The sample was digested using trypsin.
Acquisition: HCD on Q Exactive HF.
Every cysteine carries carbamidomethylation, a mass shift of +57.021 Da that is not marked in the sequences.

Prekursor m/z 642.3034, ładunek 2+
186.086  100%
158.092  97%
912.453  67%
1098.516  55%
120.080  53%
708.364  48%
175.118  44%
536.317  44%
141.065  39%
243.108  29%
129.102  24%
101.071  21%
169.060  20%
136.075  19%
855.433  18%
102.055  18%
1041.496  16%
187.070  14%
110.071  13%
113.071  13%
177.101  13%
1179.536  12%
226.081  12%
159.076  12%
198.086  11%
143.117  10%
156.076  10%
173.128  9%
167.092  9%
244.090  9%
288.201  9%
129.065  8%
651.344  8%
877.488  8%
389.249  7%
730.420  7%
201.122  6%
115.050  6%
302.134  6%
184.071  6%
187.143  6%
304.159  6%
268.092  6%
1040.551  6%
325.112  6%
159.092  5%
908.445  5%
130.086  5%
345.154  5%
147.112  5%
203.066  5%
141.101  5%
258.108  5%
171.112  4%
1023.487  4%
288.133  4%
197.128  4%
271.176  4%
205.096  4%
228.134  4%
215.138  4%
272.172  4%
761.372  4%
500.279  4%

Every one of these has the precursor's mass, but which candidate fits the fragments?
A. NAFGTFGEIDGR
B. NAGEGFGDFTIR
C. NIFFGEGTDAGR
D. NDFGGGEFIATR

B, that is, NAGEGFGDFTIR.

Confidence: very high, 99%
Annotation: 101.071 AG-CO internal | 102.055 immonium E | 120.080 immonium F | 129.065 AG internal | 158.092 a2 | 159.076 GE-CO internal | 169.060 b2-NH3 | 175.118 y1 | 177.101 GF-CO internal | 186.086 b2 | 187.070 GE internal | 187.143 TI-CO internal | 197.128 TI-H2O internal | 205.096 GF internal | 215.138 TI internal | 226.081 b3-NH3 | 243.108 b3 | 244.090 GEG internal | 258.108 AGE internal | 271.176 y2-NH3 | 288.201 y2 | 389.249 y3 | 536.317 y4 | 651.344 y5 | 708.364 y6 | 855.433 y7 | 912.453 y8 | 1023.487 y9-H2O | 1041.496 y9 | 1098.516 y10